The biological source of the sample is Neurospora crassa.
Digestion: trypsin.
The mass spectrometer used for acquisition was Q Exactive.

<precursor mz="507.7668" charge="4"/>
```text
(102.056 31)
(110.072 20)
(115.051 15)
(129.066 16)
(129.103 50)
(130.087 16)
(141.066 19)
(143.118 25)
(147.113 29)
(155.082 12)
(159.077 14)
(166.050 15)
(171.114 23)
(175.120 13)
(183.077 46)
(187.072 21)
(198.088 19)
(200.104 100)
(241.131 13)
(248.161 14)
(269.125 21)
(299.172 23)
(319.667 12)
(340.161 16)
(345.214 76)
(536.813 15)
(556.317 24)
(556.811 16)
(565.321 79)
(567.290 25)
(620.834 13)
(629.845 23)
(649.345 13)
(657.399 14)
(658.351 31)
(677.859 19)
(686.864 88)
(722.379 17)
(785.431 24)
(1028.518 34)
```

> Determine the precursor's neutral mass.
The neutral mass is 2027.038 Da, from (m/z − 1.00728) × 4.

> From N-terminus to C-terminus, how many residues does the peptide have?
Its length is 22 residues.

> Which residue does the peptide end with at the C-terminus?
It is lysine (K).

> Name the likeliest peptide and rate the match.
AQVAGGTAGGEGSATRPSKPTK, probability 99%

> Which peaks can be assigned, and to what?
102.056 immonium E; 115.051 int. GG; 129.066 int. AG; 129.103 y1-H2O+; 130.087 y1-NH3+; 141.066 int. GT-H2O; 143.118 int. VA-CO; 147.113 y1+; 159.077 int. GT; 171.114 int. VA; 183.077 b2-NH3+; 187.072 int. GE; 200.104 b2+; 248.161 y2+; 299.172 b3+; 345.214 y3+; 536.813 y10++; 556.317 y11-H2O++; 556.811 y11-NH3++; 565.321 y11++; 567.290 b7-H2O+; 620.834 y12-H2O++; 629.845 y12++; 649.345 y13-H2O++; 657.399 y6+; 658.351 y13++; 677.859 y14-H2O++; 686.864 y14++; 722.379 y15++

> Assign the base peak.
m/z 200.104 is b2+: the first 2 residues (AQ), charge 1+.

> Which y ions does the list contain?
y1, y2, y3, y6, y10, y11, y12, y13, y14 and y15.

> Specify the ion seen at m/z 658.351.
The ion observed at m/z 658.351 is y13++. It represents the last 13 residues (GEGSATRPSKPTK), charge 2+.